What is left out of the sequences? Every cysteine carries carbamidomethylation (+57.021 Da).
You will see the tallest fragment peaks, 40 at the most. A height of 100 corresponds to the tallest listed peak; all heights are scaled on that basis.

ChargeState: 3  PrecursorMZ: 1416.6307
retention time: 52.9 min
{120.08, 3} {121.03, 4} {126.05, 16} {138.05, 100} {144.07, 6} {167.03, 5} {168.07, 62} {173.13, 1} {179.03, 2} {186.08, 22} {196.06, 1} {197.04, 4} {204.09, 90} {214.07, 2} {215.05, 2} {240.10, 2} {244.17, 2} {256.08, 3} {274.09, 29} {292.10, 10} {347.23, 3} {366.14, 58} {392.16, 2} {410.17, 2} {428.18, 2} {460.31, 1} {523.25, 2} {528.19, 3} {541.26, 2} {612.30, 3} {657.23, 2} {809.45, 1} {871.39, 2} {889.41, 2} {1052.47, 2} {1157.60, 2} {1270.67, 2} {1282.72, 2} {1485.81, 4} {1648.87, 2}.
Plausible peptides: unidentified

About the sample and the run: The analysed material came from Homo sapiens. Sample details: strain: HEK293T; material: cell lysate; genotype: Flag-ACE2 overexpression; treatment: bait: Flag-ACE2; extract: anti-FLAG M2 immunoprecipitation, whole gel lane. The digesting enzyme was trypsin. Acquired on Q Exactive HF with HCD.